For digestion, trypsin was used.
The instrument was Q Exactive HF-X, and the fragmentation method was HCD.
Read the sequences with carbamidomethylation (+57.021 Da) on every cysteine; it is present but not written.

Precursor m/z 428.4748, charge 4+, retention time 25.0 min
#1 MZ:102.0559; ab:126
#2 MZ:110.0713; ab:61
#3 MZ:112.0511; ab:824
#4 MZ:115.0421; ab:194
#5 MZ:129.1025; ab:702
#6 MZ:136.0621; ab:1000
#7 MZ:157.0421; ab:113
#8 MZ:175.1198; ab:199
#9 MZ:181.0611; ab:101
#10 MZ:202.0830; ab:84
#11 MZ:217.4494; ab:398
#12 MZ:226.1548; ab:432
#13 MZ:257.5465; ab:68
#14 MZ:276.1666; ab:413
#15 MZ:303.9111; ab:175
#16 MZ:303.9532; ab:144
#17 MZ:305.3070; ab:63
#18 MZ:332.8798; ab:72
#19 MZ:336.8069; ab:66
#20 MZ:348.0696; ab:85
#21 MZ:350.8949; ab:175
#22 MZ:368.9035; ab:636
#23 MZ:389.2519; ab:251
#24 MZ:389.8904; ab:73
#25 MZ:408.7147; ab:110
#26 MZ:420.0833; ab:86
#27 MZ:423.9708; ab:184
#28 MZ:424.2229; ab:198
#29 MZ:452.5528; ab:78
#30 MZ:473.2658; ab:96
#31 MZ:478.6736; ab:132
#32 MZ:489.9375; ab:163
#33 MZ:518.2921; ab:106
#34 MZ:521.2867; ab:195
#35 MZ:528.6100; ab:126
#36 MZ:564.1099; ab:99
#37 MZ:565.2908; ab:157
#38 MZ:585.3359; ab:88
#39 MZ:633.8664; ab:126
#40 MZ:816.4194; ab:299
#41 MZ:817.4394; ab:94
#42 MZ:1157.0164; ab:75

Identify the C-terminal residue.
Arginine (R).

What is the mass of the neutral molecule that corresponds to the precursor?
First m/z − 1.00728, then × 4: 1709.870 Da.

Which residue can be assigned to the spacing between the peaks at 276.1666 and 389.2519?
Gap of 113.0853 observed, consistent with residue mass 113.0841 for leucine or isoleucine (L/I).

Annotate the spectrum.
175.1198: y1
276.1666: y2
389.2519: y3
518.2921: y4
816.4194: y7
408.7147: y7++
521.2867: y9++
585.3359: y10++
633.8664: y11++
489.9375: y13+++
423.9708: p-H2O++++
424.2229: p-NH3++++
102.0559: Imm-E

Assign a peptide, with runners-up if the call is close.
* QDSNPKPKPSNEITR, very strong

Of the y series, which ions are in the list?
y1, y2, y3, y4, y7, y9, y10, y11 and y13.